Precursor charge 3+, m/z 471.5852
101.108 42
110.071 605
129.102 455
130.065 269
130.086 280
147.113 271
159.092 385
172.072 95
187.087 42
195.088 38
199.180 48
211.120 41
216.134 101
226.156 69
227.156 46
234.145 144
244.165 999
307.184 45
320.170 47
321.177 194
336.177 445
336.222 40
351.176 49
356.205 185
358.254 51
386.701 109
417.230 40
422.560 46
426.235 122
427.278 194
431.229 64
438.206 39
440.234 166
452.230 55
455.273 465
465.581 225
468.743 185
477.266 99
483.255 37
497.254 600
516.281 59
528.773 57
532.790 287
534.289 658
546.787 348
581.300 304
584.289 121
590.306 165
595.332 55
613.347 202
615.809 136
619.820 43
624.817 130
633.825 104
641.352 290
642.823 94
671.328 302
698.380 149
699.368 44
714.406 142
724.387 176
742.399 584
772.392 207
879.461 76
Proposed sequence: RAQVWTHGGVSSK
Probability correct: 99%
Not ruled out: none
Formula: C61H97N21O18; Monoisotopic mass: 1411.7320 Da; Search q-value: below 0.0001; Protein match: beta-N-acetylhexosaminidase (Amuc_1032, B2UQX3); Residues: 232-244; Taxon: Akkermansia muciniphila; Neutral mass: 1411.734 Da; Order not fixed by the main ion series: R1-Q3
Ions assigned: 534.289 = y6, 110.071 = immonium H, 497.254 = b9++, 742.399 = b6, 455.273 = b4, 129.102 = y1-H2O, 336.177 = y7++, 159.092 = immonium W, 546.787 = b10++, 581.300 = b11-H2O++, 641.352 = b5, 130.086 = y1-NH3, 147.113 = y1, 465.581 = parent-H2O+++, 772.392 = y8, 321.177 = y3, 427.278 = a4, 468.743 = b8++, 356.205 = b3, 724.387 = b6-H2O, 440.234 = b7++, 590.306 = b11++, 234.145 = y2, 714.406 = a6, 624.817 = b12-H2O++, 386.701 = y8++, 633.825 = b12++, 216.134 = y2-H2O, 477.266 = y5, 879.461 = b7, 431.229 = b7-H2O++, 516.281 = y6-H2O, 351.176 = HGGV internal, 619.820 = y12-H2O++, 101.108 = immonium K, 211.120 = b2-NH3, 195.088 = HG internal

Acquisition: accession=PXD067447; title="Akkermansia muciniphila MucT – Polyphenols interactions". Taxon: Akkermansia muciniphila ATCC BAA-835. Conditions of this sample: strain: MucT (ATCC BAA-835); material: cells; medium: basal medium; treatment: vehicle control; time: 12 h. Proteolysis was carried out with trypsin. The spectra come from Orbitrap Exploris 480, and fragmentation was by HCD.